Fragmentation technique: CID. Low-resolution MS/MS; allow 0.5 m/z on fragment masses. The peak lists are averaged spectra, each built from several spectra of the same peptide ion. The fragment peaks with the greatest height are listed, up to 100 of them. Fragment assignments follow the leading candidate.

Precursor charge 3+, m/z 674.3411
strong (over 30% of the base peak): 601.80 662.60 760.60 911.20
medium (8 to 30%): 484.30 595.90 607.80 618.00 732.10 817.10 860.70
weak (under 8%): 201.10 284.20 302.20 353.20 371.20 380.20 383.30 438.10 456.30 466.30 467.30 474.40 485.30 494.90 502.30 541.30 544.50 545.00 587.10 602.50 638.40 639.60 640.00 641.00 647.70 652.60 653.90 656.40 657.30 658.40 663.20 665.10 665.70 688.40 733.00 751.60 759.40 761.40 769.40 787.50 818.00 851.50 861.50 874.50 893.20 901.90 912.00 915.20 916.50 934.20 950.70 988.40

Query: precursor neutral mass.
Evaluating 3 × (m/z − 1.00728) gives 2020.001 Da.

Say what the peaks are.
466.30: y4-H2O
467.30: y4-H2O 13C
484.30: y4
485.30: y4 13C
494.90: y9++
502.30: b5
544.50: y10++
601.80: y17-H2O+++
607.80: y17+++
618.00: y11++
656.40: b7-H2O
657.30: b7-H2O 13C
688.40: y6
732.10: y13++ or b14-H2O++
759.40: y7
760.60: y14++
817.10: y15++
860.70: y16++
901.90: y17-H2O++
911.20: y17++

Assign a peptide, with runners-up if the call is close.
SLTSLGDIFVNDAFGTAHR 0.99